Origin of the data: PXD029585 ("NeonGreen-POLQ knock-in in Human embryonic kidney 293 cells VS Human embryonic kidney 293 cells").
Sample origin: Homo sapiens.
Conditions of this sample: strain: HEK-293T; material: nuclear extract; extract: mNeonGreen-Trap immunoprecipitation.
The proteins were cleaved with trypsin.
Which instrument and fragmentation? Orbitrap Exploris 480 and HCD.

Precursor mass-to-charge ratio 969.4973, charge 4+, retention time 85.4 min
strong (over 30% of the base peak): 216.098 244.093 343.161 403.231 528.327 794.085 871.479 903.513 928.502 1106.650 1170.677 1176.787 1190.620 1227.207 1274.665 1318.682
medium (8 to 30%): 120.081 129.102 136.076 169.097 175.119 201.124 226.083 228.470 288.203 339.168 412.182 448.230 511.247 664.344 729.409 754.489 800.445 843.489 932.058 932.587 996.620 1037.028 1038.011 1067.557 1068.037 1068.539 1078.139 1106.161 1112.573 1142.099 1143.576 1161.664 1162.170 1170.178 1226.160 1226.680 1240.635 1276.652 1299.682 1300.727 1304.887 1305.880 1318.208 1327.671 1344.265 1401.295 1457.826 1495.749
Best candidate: RGSFPLAAAGPSQSPAPPLPEEDRMDLNPSFLGIALR
Estimated confidence: 90%
Elemental formula: C172H272N48O52S; Calculated monoisotopic mass: 3873.9836 Da; Error: -6.1 ppm; Intensity explained: 40%; Bond coverage: 14 of 36; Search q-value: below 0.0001; Protein match: Polyisoprenoid diphosphate/phosphate phosphohydrolase PLPP6 (PLPP6, Q8IY26); Taxon: Homo sapiens; Observed mass: 3873.960 Da
Matched peaks:
immonium F: 120.081
y1: 175.119
y2: 288.203
b4: 448.230
b14(2+): 664.344
b7: 729.409
y21(3+): 794.085
b8: 800.445
a9: 843.489
b9: 871.479
b10: 928.502
y18(2+): 1037.028
b12: 1112.573
y20(2+): 1142.099
y21(2+): 1190.620
y22(2+): 1226.160
b13: 1240.635
y23(2+): 1274.665
a14: 1299.682
b14: 1327.671
b16: 1495.749
Probably co-isolated: NEVSVTDSQLNSFLQGYQTQETVKPVILLIPQKR [z=4] - b2 244.093, b3 343.161, y4 528.327, y6 754.489, y10 1176.787, y11 1304.887